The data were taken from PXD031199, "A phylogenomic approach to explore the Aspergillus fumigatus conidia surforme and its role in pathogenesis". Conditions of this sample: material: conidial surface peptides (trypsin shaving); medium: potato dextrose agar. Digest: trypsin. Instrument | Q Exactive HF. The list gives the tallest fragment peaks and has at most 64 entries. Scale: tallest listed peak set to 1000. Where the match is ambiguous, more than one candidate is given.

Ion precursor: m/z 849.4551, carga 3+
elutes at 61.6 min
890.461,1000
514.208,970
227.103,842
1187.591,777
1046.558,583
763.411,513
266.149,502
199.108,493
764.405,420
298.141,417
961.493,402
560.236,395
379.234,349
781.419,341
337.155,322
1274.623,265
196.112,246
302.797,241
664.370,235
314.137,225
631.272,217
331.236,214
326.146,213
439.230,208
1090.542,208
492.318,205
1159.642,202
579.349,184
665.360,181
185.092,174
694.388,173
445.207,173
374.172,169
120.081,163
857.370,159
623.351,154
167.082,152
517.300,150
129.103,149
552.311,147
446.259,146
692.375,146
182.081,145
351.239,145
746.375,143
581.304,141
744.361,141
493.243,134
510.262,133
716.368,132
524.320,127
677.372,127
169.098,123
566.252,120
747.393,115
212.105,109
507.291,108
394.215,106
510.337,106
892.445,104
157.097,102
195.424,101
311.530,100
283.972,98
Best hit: LPNNLAASPPAILSPEAPEFADALK
Estimated confidence: 99%
Alternative assignments: nothing close
Modifications: none
Chemical formula: C116H184N28O36
Error: +0.3 ppm
Share of listed intensity explained: 60%
Fragment annotation:
890.461,1000 <y8>
514.208,970 <?>
227.103,842 <?>
1187.591,777 <y11>
1046.558,583 <b11>
763.411,513 <b8-H2O>
266.149,502 <PPA internal>
199.108,493 <?>
764.405,420 <b8-NH3>
298.141,417 <PEA internal>
961.493,402 <y9>
560.236,395 <PEFAD internal>
379.234,349 <PPAI internal>
781.419,341 <b8>
337.155,322 <?>
1274.623,265 <y12>
196.112,246 <?>
302.797,241 <?>
664.370,235 <y6>
314.137,225 <?>
631.272,217 <PEFADA internal>
331.236,214 <y3>
326.146,213 <PNN internal>
439.230,208 <b4>
1090.542,208 <y10>
492.318,205 <PPAIL internal>
1159.642,202 <b12>
579.349,184 <PPAILS internal>
665.360,181 <?>
185.092,174 <?>
694.388,173 <b7>
445.207,173 <APEF internal>
374.172,169 <PEF internal>
120.081,163 <imm F>
857.370,159 <?>
623.351,154 <b6>
167.082,152 <?>
517.300,150 <y5>
129.103,149 <y1-H2O>
552.311,147 <b5>
446.259,146 <y4>
692.375,146 <?>
182.081,145 <?>
351.239,145 <?>
746.375,143 <?>
581.304,141 <PNNLAA internal>
744.361,141 <?>
493.243,134 <?>
510.262,133 <?>
716.368,132 <?>
524.320,127 <a5>
677.372,127 <b7-NH3>
169.098,123 <?>
566.252,120 <?>
747.393,115 <?>
212.105,109 <?>
507.291,108 <?>
394.215,106 <?>
510.337,106 <?>
892.445,104 <?>
157.097,102 <?>
195.424,101 <?>
311.530,100 <?>
283.972,98 <?>